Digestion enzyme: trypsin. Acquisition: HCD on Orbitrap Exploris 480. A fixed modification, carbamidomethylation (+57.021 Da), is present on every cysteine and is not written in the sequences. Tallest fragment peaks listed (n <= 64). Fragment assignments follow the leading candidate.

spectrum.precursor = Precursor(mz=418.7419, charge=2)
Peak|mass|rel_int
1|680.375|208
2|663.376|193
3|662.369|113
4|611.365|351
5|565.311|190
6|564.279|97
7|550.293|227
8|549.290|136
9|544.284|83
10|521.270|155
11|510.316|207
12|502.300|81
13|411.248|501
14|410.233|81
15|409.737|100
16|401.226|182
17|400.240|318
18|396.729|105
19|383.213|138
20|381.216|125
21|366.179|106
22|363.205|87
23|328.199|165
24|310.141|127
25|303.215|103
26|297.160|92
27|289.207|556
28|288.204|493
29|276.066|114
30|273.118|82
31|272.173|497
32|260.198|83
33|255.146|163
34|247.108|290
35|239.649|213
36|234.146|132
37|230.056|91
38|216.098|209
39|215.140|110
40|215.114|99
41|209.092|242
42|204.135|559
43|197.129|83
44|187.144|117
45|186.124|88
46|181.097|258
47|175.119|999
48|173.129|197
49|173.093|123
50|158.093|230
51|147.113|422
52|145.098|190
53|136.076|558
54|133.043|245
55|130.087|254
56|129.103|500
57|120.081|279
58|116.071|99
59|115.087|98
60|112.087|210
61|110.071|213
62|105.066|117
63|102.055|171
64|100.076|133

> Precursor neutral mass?
Taking the proton mass 1.00728 off the m/z and then multiplying by 2 gives 835.469 Da.

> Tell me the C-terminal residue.
It is arginine (R).

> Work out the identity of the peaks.
112.087 -> R-NH3 immonium; 158.093 -> y1-NH3; 175.119 -> y1; 181.097 -> a2; 209.092 -> b2; 255.146 -> y2-NH3; 272.173 -> y2; 310.141 -> b3; 409.737 -> p-H2O^2; 410.233 -> p-NH3^2; 411.248 -> y3-NH3; 510.316 -> y4-NH3; 565.311 -> b5; 611.365 -> y5-NH3; 662.369 -> b6

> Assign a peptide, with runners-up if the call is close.
(pyro)-QPTVRPR
Conf.: 95%
Alternatives: n/a

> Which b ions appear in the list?
b2, b3, b5 and b6.